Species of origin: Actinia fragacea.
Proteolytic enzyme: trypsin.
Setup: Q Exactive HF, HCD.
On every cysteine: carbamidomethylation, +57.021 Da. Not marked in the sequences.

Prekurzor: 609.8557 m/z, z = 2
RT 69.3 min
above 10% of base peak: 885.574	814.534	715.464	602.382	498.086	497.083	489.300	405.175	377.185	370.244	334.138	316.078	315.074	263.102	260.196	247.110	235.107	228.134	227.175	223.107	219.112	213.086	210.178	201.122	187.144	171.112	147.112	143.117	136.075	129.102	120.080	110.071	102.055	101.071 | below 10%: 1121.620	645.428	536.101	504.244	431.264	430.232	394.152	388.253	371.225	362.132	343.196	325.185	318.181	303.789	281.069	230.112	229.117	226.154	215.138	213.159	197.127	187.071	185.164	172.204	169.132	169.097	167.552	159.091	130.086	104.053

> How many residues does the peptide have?
11 residues.

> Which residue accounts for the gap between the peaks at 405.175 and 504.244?
Spacing 99.069 -> valine (V), residue mass 99.068.

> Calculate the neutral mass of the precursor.
It is 1217.697 Da, since (m/z − 1.00728) × 2 gives that value.

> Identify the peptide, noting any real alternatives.
ADFAVLLTQLK (very high)

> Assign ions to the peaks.
- 147.112: y1
- 260.196: y2
- 388.253: y3
- 489.300: y4
- 602.382: y5
- 715.464: y6
- 814.534: y7
- 885.574: y8
- 187.071: b2
- 334.138: b3
- 405.175: b4
- 504.244: b5
- 129.102: y1-H2O
- 130.086: y1-NH3
- 370.244: y3-H2O
- 371.225: y3-NH3
- 318.181: FAV internal
- 325.185: LTQ-H2O internal
- 343.196: LTQ internal
- 431.264: FAVL internal
- 101.071: immonium Q
- 120.080: immonium F

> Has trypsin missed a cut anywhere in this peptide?
None.